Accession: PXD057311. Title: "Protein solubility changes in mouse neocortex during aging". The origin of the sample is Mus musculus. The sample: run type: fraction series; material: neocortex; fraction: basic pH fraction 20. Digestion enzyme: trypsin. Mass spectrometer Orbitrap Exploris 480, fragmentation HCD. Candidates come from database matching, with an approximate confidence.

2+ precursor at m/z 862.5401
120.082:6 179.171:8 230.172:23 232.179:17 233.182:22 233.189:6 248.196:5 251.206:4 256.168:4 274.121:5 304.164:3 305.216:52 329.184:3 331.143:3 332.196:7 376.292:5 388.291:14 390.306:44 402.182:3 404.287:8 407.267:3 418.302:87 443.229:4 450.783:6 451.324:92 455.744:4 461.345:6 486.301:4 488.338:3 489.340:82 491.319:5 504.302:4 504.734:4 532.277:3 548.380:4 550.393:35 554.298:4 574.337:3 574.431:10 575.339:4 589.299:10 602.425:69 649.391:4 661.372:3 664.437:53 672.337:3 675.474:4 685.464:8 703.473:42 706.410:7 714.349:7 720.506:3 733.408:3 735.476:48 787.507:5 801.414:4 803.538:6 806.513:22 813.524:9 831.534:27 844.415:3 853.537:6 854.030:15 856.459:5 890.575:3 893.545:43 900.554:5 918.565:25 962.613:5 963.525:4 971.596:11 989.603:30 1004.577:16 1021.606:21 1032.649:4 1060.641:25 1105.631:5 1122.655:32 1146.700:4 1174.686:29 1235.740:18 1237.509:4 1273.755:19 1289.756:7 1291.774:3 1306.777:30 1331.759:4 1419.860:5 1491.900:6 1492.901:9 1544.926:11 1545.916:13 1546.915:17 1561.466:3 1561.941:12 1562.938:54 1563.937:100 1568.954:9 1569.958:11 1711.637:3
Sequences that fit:
1) (+304.21)-IALTQSAANVK(+304.21): almost certain, 99%
Error: +9.7 ppm | Share of listed intensity explained: 66% | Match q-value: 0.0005 | Taxon: Mus musculus | Measured neutral mass: 1723.066 Da
Matched peaks:
305.216	tag ion
390.306	a(1)
418.302	b(1)
451.324	y(1)
461.345	a(2)
489.340	b(2)
550.393	y(2)
574.431	a(3)
602.425	b(3)
664.437	y(3)
675.474	a(4)
685.464	b(4)-H2O
703.473	b(4)
735.476	y(4)
803.538	a(5)
806.513	y(5)
813.524	b(5)-H2O
831.534	b(5)
853.537	p-H2O++
854.030	p-NH3++
890.575	a(6)
893.545	y(6)
900.554	b(6)-H2O
918.565	b(6)
971.596	b(7)-H2O
989.603	b(7)
1004.577	y(7)-NH3
1021.606	y(7)
1032.649	a(8)
1060.641	b(8)
1105.631	y(8)-NH3
1122.655	y(8)
1174.686	b(9)
1235.740	y(9)
1273.755	b(10)
1289.756	y(10)-NH3
1306.777	y(10)